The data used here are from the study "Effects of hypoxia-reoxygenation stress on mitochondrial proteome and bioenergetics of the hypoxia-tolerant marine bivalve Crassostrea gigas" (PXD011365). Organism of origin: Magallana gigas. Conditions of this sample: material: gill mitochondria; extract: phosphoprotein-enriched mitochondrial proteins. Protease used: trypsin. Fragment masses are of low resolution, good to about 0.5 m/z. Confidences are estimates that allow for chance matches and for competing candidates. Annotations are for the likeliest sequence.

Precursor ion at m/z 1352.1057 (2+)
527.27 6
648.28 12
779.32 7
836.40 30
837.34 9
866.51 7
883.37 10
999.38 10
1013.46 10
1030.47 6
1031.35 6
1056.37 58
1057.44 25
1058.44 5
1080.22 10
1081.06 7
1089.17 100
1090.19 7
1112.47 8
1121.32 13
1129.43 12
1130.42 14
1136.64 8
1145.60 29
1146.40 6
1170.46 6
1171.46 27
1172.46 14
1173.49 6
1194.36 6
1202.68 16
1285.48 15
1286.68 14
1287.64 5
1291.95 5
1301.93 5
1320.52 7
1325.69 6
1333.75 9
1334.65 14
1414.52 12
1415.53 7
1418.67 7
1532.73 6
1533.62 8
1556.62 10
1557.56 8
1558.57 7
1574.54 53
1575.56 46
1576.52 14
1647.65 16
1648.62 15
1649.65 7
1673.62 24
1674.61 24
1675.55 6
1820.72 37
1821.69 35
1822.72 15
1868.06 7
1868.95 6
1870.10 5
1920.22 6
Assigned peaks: 527.27: b4, 648.28: y6, 779.32: y7, 836.40: y8, 883.37: b7, 999.38: y9, 1013.46: b8-NH3, 1030.47: b8, 1031.35: y18-H2O++, 1056.37: y10, 1057.44: y10 isotope, 1089.17: y19++, 1112.47: b9-NH3, 1129.43: b9, 1145.60: y20++, 1171.46: y11, 1172.46: y11 isotope, 1202.68: y21++, 1285.48: y12, 1286.68: y12 isotope, 1414.52: y13, 1415.53: y13 isotope, 1418.67: b11, 1532.73: b12, 1556.62: y14-H2O, 1574.54: y14, 1575.56: y14 isotope, 1647.65: b13, 1648.62: b13 isotope, 1673.62: y15, 1674.61: y15 isotope, 1820.72: y16, 1821.69: y16 isotope
Peptide call: LWNLPC(+57.02)VFVC(+57.02)ENN(+0.98)GYGMGTSVER [0.95]
PTMs: carbamidomethylation on C6, carbamidomethylation on C10 and deamidation on N13
Elemental formula: C117H175N31O37S3
Calculated mass: 2702.1927 Da
Precursor error: +1.5 ppm
Matched intensity: 74%
Backbone bonds with an ion: 14 of 22
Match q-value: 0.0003
Observed mass: 2702.197 Da